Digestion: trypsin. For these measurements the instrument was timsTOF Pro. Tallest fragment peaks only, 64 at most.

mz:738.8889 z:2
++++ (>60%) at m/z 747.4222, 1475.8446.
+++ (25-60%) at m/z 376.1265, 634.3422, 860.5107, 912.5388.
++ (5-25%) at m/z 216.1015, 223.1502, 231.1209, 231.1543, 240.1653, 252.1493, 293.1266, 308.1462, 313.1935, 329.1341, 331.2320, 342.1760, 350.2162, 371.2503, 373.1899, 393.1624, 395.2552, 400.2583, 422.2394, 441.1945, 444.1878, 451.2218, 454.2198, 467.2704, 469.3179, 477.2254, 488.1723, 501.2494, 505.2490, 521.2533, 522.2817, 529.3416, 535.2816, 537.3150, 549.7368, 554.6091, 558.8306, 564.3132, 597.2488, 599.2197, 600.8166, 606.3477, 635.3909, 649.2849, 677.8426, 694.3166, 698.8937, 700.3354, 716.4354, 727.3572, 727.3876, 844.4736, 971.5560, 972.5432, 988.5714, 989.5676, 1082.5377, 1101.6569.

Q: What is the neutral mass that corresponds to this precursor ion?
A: Neutral mass = 2 × (m/z − 1.00728) = 1475.763 Da.

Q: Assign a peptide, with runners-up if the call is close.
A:
* SC[Carbamidomethyl]QIQLLIDSATK (confidence 99%)

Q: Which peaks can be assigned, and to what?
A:
| m/z | ion |
|---|---|
| 521.2533 | y5+ |
| 634.3422 | y6+ |
| 747.4222 | y7+ |
| 860.5107 | y8+ |
| 988.5714 | y9+ |
| 1101.6569 | y10+ |
| 376.1265 | b3+ |
| 422.2394 | y8-NH3++ |
| 971.5560 | y9-NH3+ |
| 606.3477 | y11-H2O++ |
| 989.5676 | y9+ isotope |

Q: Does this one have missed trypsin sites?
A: No site was missed.

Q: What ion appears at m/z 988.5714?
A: You are looking at y9+ at m/z 988.5714, which corresponds to the last 9 residues (QLLIDSATK), charge 1+.